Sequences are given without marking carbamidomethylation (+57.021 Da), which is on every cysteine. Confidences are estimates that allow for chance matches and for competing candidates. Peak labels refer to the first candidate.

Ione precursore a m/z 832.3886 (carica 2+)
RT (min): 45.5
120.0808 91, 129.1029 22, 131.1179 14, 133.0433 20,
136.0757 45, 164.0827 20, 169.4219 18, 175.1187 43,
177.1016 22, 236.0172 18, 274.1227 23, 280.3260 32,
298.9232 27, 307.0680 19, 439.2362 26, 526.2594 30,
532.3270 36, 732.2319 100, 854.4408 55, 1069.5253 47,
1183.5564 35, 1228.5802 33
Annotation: y1+ at 175.1187 | y3+ at 439.2362 | y4+ at 526.2594 | y7+ at 854.4408 | y9+ at 1069.5253 | y10+ at 1183.5564 | a2+ at 177.1016 | immonium F at 120.0808 | immonium Y at 136.0757
Potential peptides:
  GFFENSQSQLSYTR - fairly high, 90%
Modifications: none; Chemical formula: C73H106N20O25; Calculated mass: 1662.7638 Da; Intensity explained: 51%; Bond coverage: 6 of 13; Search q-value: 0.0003; Source protein: Uncharacterized protein (RRG08_065671, A0AAE1E4M2); Species: Elysia crispata; Residues whose order the peaks leave open: G1-E4, S6-Q7, S8-L10, Y12-T13

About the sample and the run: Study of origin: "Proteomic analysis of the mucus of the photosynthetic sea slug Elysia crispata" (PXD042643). Source organism: Elysia crispata. The sample: material: mucus; time: adult. Protease used: trypsin. Fragmentation: HCD; instrument: Q Exactive.